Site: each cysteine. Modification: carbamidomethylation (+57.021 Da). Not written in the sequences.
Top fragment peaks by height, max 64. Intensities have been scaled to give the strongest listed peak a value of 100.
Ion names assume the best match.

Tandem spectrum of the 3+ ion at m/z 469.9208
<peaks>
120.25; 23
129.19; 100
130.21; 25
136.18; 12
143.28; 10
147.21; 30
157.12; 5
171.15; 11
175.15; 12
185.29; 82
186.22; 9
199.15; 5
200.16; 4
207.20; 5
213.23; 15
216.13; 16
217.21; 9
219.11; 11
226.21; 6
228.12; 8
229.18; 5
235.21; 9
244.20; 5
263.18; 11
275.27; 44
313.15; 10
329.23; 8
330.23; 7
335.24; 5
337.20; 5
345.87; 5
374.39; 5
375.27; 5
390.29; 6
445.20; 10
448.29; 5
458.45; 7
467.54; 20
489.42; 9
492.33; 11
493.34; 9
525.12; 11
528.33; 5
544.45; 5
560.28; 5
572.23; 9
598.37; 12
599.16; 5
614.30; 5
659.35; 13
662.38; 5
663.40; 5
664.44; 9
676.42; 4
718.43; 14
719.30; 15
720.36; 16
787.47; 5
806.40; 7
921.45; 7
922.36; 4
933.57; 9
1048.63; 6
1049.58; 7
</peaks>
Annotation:
- 129.19: y1-H2O+
- 185.29: a2+
- 275.27: y2+
- 147.21: y1+
- 120.25: imm. F
- 467.54: y8++
- 213.23: b2+
- 718.43: y6+
- 598.37: y10++
- 525.12: y9++
- 489.42: y4+
- 933.57: y8+
- 390.29: y3+
- 1048.63: y9+
- 345.87: b6++
- 787.47: b7-NH3+
- 544.45: b5-H2O+
Plausible peptides:
1) IVFDSKNDVDKK (prob. 0.99)
Formula: C62H102N16O21 | Share of listed intensity explained: 51% | Neutral mass: 1406.741 Da

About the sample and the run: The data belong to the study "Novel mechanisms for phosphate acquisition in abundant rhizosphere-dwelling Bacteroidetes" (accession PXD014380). Material from Flavobacterium sp. 316 was analysed. Recorded for this sample: strain: DSM2064 (UW101); treatment: phosphate deplete; dose: 50 µM KH2PO4; medium: Minimal A medium with glucose. Peptides were produced with trypsin as the protease. Spectra were acquired on Orbitrap Fusion ETD. Low-resolution MS/MS; allow 0.5 m/z on fragment masses.